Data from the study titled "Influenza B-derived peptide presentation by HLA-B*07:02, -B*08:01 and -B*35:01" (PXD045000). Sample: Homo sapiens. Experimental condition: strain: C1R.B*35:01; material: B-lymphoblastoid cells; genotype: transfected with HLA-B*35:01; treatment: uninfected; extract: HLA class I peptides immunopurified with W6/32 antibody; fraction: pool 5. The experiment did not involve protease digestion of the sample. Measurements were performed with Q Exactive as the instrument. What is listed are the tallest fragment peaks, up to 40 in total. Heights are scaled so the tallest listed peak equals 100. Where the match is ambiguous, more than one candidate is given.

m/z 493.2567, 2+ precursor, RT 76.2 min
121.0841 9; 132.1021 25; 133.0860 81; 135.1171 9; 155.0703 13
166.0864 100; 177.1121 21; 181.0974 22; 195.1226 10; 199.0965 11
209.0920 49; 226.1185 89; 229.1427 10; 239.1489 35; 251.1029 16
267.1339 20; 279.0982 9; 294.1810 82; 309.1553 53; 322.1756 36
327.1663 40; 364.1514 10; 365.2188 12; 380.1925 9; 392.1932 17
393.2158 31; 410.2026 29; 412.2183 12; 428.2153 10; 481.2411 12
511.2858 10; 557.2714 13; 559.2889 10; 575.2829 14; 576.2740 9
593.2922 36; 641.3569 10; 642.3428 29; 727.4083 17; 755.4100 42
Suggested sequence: [Gln->pyro-Glu]-QPIAPQTTF, 99%
PTMs: cyclisation to pyroglutamate on the N-terminus | Formula: C46H68N10O14 | Monoisotopic mass: 984.4916 Da | Bond coverage: 5 of 8 | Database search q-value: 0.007 | Protein's organism: Homo sapiens | Residues whose order the peaks leave open: Q1-P2, P5-T7
Fragment annotation: 166.09 is y1; 267.13 is y2; 593.29 is y5; 209.09 is b2; 322.18 is b3; 393.22 is b4; 575.28 is y5-H2O; 181.10 is a2; 294.18 is a3; 365.22 is a4; 309.16 is internal PQT-H2O; 327.17 is internal PQT; 428.22 is internal PQTT